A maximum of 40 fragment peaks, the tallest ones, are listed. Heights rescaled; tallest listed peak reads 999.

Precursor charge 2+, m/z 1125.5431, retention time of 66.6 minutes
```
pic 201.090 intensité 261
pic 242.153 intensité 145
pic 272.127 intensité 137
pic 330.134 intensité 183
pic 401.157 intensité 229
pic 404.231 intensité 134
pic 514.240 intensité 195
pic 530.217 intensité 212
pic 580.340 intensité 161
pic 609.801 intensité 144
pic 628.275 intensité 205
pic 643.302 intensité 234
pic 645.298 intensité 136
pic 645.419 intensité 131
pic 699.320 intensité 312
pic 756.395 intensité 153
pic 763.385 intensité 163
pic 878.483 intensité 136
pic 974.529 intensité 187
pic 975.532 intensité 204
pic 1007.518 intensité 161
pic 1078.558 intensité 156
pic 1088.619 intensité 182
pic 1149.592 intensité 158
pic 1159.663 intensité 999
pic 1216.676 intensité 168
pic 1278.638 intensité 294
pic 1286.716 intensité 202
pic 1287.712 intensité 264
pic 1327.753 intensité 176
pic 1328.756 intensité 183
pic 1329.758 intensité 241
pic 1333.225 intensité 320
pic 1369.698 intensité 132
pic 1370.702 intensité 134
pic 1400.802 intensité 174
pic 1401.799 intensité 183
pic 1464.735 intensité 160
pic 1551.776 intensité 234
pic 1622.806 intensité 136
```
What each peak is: 404.231 y(4), 763.385 y(7) +MVE, 1007.518 y(9) +ML, 1078.558 y(10) +A, 1149.592 y(11) +A, 1278.638 y(12) +E, 1464.735 y(14) +SV, 1551.776 y(15) +S, 1622.806 y(16) +A, 401.157 b(3) +(cam)-MPD, 514.240 b(4) +L, 628.275 b(5) +N, 699.320 b(6) +A, 272.127 internal EAA
ID: (cam)-MPDLNASSVEAAMLMVEGTAR, probability 70% or none of these, probability 30%
Measured neutral mass: 2249.072 Da

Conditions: Sample conditions: material: bacterial cells; medium: meat simulation medium; time: exponential growth phase. The sample was digested using trypsin. Tandem mass spectra were obtained on Q Exactive HF-X by means of HCD fragmentation.